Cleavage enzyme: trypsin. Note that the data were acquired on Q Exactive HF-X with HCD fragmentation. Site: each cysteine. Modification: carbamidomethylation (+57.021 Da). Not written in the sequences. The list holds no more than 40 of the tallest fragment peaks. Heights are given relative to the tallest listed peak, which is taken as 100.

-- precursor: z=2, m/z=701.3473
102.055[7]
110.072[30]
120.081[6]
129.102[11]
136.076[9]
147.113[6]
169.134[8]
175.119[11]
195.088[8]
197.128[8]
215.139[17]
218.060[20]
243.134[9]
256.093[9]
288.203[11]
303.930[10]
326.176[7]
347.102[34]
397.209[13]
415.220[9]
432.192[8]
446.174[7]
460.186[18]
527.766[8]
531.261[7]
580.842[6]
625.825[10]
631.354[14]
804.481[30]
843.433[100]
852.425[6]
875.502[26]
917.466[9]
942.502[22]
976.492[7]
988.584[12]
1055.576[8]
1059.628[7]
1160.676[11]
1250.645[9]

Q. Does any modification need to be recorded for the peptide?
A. Modifications to report: none.

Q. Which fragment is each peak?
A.
ion	m/z
y1+ +R	175.119
y6+	631.354
y8+ +PD	843.433
y9+ +V	942.502
b2+ +GC	218.060
b3+ +E	347.102
b4+ +I	460.186
a4+	432.192
E immonium	102.055

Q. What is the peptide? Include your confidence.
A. GCEIVPDVNVSGR (99%)
Probably mixed in: EITALAPSTMKIK (2+, m/z 701.90): y1+ 147.113, b2+ 243.134, b4+ 415.220, y8+ 875.502, y9+ 988.584, y10+ 1059.628, y11+ 1160.676